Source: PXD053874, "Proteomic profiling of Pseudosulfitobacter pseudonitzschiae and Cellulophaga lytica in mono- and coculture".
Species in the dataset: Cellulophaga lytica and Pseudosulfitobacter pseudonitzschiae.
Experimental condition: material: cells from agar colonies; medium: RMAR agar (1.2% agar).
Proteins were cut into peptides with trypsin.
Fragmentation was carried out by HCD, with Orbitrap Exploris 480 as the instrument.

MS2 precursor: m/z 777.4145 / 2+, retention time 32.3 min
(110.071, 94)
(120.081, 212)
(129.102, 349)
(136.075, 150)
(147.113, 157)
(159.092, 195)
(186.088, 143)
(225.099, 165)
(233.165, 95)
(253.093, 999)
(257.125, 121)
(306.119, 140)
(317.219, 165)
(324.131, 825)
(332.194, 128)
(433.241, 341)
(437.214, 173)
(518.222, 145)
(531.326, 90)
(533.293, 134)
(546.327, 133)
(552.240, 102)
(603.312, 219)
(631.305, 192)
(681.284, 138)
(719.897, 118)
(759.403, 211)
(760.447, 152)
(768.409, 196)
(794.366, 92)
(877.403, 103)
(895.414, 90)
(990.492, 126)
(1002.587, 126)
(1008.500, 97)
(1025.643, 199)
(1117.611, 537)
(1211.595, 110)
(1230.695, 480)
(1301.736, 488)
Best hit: DHAIDELTLITGQK
How sure: high, 99%
Mods: none
Elemental formula: C67H112N18O24
Monoisotopic mass: 1552.8097 Da
Precursor mass error: +3.1 ppm
Matched intensity: 74%
Backbone bonds with an ion: 12 of 13
Protein's organism: Cellulophaga lytica
Measured neutral mass: 1552.814 Da
Labelled peaks:
- Imm-H, 110.07
- y1-H2O, 129.10
- y1, 147.11
- int. GQ, 186.09
- a2, 225.10
- b2, 253.09
- b3-H2O, 306.12
- b3, 324.13
- y3, 332.19
- y4, 433.24
- b4, 437.21
- y5, 546.33
- b5, 552.24
- b6, 681.28
- y13(2+), 719.90
- y7, 760.45
- precursor-H2O(2+), 768.41
- b7, 794.37
- b8-H2O, 877.40
- b8, 895.41
- b9-H2O, 990.49
- y9, 1002.59
- b9, 1008.50
- y10, 1117.61
- y11, 1230.70
- y12, 1301.74